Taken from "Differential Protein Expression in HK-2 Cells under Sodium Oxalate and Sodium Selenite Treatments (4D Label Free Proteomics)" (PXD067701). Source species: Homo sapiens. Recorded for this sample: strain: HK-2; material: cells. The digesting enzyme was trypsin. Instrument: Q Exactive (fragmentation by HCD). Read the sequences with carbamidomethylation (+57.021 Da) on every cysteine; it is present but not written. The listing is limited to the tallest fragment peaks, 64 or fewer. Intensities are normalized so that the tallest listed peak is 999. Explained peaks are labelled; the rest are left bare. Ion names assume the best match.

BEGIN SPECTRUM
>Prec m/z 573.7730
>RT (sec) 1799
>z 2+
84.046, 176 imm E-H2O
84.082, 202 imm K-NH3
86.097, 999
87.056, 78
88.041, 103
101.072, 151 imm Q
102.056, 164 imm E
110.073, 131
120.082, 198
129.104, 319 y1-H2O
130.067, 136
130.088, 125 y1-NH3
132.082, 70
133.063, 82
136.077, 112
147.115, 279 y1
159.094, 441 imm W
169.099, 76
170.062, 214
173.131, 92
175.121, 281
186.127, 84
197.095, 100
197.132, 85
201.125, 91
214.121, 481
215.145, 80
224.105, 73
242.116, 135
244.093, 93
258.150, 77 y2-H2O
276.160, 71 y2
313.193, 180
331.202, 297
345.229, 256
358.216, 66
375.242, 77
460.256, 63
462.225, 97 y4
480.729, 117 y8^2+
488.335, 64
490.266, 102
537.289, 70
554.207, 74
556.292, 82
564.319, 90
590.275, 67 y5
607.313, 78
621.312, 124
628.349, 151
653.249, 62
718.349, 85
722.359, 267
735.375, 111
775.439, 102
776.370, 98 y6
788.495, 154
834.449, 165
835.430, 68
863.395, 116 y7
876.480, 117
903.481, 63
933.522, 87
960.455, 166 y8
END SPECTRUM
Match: WPSWQGEEK
P(correct): 99%
Modifications: none
Elemental formula: C53H71N13O16
Theoretical neutral mass: 1145.5142 Da
Mass error: +15.1 ppm
Share of listed intensity explained: 28%
Cleavages seen: 7 of 8
Source protein: Unconventional myosin-Ie (MYO1E, Q12965)
Residues: 644-652
Residues whose order the peaks leave open: G6-E7